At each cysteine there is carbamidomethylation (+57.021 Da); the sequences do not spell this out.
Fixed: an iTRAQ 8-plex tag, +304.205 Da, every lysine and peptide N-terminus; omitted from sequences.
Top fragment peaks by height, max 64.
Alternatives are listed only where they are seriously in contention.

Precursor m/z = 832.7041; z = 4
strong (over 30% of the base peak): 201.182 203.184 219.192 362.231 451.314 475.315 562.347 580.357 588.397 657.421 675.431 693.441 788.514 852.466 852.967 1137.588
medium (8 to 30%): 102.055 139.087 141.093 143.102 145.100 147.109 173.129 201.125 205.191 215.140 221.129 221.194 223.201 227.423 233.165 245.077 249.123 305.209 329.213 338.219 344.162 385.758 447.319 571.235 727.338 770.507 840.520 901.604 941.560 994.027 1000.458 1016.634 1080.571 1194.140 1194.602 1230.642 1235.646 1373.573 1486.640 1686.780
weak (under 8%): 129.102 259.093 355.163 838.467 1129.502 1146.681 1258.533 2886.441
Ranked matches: {"GIISILDEECLRPGEATDLTFLEK": "99%"}
Molecular formula: C133[13C]14H243N35[15N]2O47S
Calculated monoisotopic mass: 3326.7893 Da
Cleavages seen: 15 of 23
Measured neutral mass: 3326.787 Da
Stretches of unproven order: E8-R12, P13-E15, A16-D18
Explained peaks: 102.055 [E immonium], 215.140 [int(LT)], 221.129 [int(TF-CO)], 245.077 [int(DE)], 249.123 [int(TF)], 259.093 [int(EE)], 305.209 [intact tag], 338.219 [y3-H2O^2+], 362.231 [b1], 447.319 [a2], 451.314 [y1], 475.315 [b2], 562.347 [y2-H2O], 571.235 [int(PGEATD)], 580.357 [y2], 588.397 [b3], 657.421 [b4-H2O], 675.431 [b4], 693.441 [y3], 770.507 [b5-H2O], 788.514 [b5], 840.520 [y4], 852.466 [b12^2+], 852.967 [b12^2+ 13C], 901.604 [b6], 941.560 [y5], 994.027 [b15^2+], 1016.634 [b7], 1137.588 [b18^2+], 1194.140 [b19^2+], 1235.646 [b20-H2O^2+]

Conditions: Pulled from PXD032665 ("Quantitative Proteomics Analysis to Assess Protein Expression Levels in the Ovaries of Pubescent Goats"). Biological source: Capra hircus. Recorded for this sample: strain: Anhui white goat; material: ovary; itraq mix: prepubertal and pubertal ovaries. For digestion, trypsin was used. Instrument: Q Exactive HF.